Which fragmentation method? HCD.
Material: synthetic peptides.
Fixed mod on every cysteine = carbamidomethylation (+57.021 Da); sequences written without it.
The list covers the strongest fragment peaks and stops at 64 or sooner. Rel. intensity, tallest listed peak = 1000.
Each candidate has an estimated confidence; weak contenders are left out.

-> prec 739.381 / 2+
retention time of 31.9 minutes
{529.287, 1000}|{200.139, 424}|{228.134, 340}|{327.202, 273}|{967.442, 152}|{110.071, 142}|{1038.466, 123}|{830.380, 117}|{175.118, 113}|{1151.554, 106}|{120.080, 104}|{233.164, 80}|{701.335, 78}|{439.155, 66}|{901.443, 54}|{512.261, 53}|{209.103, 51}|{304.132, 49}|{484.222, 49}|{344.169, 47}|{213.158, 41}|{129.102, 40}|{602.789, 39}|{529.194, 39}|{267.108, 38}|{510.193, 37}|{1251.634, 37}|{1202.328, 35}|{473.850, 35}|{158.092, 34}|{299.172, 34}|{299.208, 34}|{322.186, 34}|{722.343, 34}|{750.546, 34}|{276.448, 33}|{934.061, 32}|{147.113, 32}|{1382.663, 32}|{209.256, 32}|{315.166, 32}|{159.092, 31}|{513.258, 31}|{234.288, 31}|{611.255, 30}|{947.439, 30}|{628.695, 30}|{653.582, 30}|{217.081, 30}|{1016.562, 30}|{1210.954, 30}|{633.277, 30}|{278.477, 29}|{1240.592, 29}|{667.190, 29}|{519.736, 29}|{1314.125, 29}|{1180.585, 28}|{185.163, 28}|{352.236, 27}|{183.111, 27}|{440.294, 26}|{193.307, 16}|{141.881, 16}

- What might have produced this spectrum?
  #1 NLVIAHEGDPAWR (confidence 99%)

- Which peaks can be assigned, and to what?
  imm H = 110.071; y1-17 = 158.092; imm W = 159.092; y1 = 175.118; internal-LV-28 = 185.163; a2 = 200.139; internal-AH = 209.103; internal-LV = 213.158; b2 = 228.134; internal-HE = 267.108; a3 = 299.208; internal-IAH = 322.186; b3 = 327.202; y2-17 = 344.169; internal-HEGD = 439.155; b4 = 440.294; y8(2+) = 484.222; y4-17 = 512.261; y9(2+) = 519.736; y4 = 529.287; y6 = 701.335; y7 = 830.380; y8 = 967.442; y9 = 1038.466; y10 = 1151.554

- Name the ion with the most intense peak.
  The identity of the m/z 529.287 peak is y4: the last 4 residues (PAWR), charge 1+.